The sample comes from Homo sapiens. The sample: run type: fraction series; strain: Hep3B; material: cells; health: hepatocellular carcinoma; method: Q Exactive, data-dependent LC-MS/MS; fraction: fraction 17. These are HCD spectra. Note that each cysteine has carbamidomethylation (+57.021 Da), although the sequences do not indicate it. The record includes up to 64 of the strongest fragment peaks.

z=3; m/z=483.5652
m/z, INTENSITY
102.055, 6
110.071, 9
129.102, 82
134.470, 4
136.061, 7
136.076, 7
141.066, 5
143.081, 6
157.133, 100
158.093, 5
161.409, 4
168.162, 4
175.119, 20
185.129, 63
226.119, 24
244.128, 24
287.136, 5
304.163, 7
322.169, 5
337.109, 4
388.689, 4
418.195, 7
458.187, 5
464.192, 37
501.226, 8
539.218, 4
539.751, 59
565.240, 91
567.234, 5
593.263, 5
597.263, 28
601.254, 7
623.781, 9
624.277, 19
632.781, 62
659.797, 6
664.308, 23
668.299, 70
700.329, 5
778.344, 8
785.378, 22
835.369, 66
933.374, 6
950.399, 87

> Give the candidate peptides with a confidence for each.
LAADKDGNVTCER (0.99)

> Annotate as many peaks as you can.
mz,ion
175.119,y1
304.163,y2
464.192,y3
565.240,y4
664.308,y5
778.344,y6
835.369,y7
950.399,y8
539.751,y9++
597.263,y10++
632.781,y11++
668.299,y12++
185.129,b2
785.378,b8
158.093,y1-NH3
287.136,y2-NH3
933.374,y8-NH3
623.781,y11-H2O++
157.133,a2
143.081,int AA
244.128,int DK
102.055,Imm-E

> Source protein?
Fascin (FSCN1, Q16658), residues 70 to 82.